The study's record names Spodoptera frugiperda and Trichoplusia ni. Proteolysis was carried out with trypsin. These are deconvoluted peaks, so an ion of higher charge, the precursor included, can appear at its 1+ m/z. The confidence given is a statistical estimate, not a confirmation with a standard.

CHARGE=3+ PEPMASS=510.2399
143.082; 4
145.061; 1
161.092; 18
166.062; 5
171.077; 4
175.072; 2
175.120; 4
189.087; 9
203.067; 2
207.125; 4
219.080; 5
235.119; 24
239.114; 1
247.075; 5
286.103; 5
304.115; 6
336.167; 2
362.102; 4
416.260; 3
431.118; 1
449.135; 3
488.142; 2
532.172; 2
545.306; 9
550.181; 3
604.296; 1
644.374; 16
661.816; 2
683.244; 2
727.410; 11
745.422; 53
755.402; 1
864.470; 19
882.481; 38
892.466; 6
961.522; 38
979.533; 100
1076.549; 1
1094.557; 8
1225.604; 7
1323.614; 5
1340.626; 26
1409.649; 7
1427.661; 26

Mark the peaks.
- 161.092: a2
- 171.077: b2-H2O
- 175.072: int(SD-CO)
- 175.120: y1
- 189.087: b2
- 203.067: int(SD)
- 207.125: int(PH-CO)
- 219.080: int(DM-CO)
- 235.119: int(PH)
- 239.114: int(HT)
- 247.075: int(DM)
- 286.103: b3-H2O
- 304.115: b3
- 336.167: int(PHT)
- 362.102: int(DMD)
- 416.260: y3
- 449.135: int(SDMD)
- 532.172: b5-H2O
- 545.306: y4
- 550.181: b5
- 604.296: y10-H2O^2+
- 644.374: y5
- 661.816: y11-H2O^2+
- 727.410: y6-H2O
- 745.422: y6
- 864.470: y7-H2O
- 882.481: y7
- 961.522: y8-H2O
- 979.533: y8
- 1076.549: y9-H2O
- 1094.557: y9
- 1225.604: y10
- 1340.626: y11
- 1409.649: y12-H2O
- 1427.661: y12

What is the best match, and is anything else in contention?
- TSDMDPHTVEQLR - almost certain, 99%

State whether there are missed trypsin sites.
No.

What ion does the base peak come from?
The signal at m/z 979.533 is annotated y8: the last 8 residues (PHTVEQLR), charge 1+.

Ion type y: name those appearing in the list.
y1, y3, y4, y5, y6, y7, y8, y9, y10, y11 and y12.